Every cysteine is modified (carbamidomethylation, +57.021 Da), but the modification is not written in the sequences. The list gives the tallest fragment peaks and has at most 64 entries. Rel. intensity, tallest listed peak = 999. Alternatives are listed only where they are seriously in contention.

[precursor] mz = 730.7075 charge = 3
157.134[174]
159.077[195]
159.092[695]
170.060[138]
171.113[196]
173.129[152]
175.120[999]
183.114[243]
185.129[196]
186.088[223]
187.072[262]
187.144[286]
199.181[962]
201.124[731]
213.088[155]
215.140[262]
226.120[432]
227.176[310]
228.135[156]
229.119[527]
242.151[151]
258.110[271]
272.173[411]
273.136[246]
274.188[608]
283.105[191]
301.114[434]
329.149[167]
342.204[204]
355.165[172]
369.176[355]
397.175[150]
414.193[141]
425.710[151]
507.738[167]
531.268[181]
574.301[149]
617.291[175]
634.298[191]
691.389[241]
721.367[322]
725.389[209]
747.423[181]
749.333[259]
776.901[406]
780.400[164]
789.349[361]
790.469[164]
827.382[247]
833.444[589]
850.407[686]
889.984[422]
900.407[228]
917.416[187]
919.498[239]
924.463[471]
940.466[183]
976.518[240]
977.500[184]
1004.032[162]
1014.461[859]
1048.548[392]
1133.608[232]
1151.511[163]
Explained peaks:
175.120 → y1 +R
531.268 → y4 +NNQ
789.349 → y6 +EE
917.416 → y7 +Q
1014.461 → y8 +P
507.738 → y8 2+
924.463 → y15 2+
227.176 → b2 +LL
342.204 → b3 +D
199.181 → a2
355.165 → internal-PQE
574.301 → internal-PPLHE
721.367 → internal-PPLHEF
Candidate: LLDPPLHEFLPQEENNQR via the M+1 peak 90%
Theoretical neutral mass: 2188.0913 Da

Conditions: Species in the dataset: Candidatus Kuenenia stuttgartensis and Candidatus Brocadia sapporoensis. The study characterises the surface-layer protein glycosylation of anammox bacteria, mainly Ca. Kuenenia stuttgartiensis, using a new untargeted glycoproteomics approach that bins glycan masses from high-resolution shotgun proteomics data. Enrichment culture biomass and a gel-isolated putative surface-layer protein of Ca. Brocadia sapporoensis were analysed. Conditions of this sample: material: enrichment culture biomass. Enzyme used for proteolysis: trypsin. The spectra come from Q Exactive, and fragmentation was by HCD.